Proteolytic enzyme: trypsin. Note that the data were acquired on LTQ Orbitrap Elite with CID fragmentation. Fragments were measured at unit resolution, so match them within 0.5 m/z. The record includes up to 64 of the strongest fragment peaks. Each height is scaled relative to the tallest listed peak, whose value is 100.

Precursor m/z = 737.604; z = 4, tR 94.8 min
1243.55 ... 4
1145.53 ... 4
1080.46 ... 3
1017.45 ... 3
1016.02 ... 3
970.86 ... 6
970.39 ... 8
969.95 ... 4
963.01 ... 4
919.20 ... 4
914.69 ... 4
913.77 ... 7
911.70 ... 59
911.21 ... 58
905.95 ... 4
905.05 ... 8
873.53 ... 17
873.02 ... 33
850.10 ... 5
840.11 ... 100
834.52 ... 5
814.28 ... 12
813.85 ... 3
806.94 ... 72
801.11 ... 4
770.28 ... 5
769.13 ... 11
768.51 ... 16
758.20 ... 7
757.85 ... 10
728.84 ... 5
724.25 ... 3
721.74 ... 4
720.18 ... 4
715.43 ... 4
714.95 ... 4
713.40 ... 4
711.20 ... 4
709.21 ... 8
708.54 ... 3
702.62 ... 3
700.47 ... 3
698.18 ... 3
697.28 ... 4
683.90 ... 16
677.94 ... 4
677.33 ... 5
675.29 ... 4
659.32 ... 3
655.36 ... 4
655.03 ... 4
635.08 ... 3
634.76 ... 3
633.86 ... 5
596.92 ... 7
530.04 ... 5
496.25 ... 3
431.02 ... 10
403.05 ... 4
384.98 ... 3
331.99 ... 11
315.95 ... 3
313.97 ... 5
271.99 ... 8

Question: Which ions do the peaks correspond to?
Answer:
- b3, 331.99
- b4, 431.02
- y4, 496.25
- y5, 659.32
- y18-H2O³⁺, 709.21
- b20-H2O³⁺, 757.85
- y19³⁺, 768.51
- y20³⁺, 806.94
- y21³⁺ or b15²⁺, 840.11
- y22³⁺, 873.02
- y23³⁺, 911.21
- b19²⁺, 1080.46

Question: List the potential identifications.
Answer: DTDVVDC[Carbamidomethyl]ILQHIAAQHDVEEYHLAR (0.99)

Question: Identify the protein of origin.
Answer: Thymidylate kinase (ELH90_35460, A0A7M3DJD9, Rhizobium leguminosarum), residues 204 to 228 (not unique: other genes encoding it, 1).